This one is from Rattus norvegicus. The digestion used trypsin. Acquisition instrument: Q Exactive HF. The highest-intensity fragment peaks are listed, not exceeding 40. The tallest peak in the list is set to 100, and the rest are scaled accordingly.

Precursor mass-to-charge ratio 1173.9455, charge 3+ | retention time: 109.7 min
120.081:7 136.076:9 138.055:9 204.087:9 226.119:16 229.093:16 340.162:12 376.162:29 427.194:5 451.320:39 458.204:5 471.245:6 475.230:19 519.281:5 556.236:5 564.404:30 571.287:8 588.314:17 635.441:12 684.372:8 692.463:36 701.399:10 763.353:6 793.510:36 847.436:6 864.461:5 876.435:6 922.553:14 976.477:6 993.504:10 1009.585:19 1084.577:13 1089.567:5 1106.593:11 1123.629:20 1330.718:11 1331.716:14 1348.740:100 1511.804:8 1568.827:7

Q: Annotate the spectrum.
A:
- imm(F), 120.081
- imm(Y), 136.076
- internal PQ, 226.119
- b(2), 229.093
- internal PQN, 340.162
- b(3), 376.162
- internal PQNS, 427.194
- y(1), 451.320
- b(4)-NH3, 458.204
- internal ELLD, 471.245
- b(4), 475.230
- internal LIYE, 519.281
- internal PQNSE, 556.236
- y(2), 564.404
- b(5)-NH3, 571.287
- b(5), 588.314
- y(3), 635.441
- b(6)-NH3, 684.372
- y(4), 692.463
- b(6), 701.399
- y(5), 793.510
- b(7)-NH3, 847.436
- b(7), 864.461
- y(6), 922.553
- b(8)-NH3, 976.477
- b(8), 993.504
- y(7), 1009.585
- b(9)-NH3, 1089.567
- b(9), 1106.593
- y(8), 1123.629
- y(10)-H2O, 1330.718
- y(10)-NH3, 1331.716
- y(10), 1348.740
- y(11), 1511.804
- y(12), 1568.827

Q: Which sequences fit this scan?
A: NNFVLIYELLDEILDFGYPQNSETGALK(tmtpro) (confidence 99%)

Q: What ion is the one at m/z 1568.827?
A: The identity of the m/z 1568.827 peak is y(12): the last 12 residues (GYPQNSETGALK), charge 1+.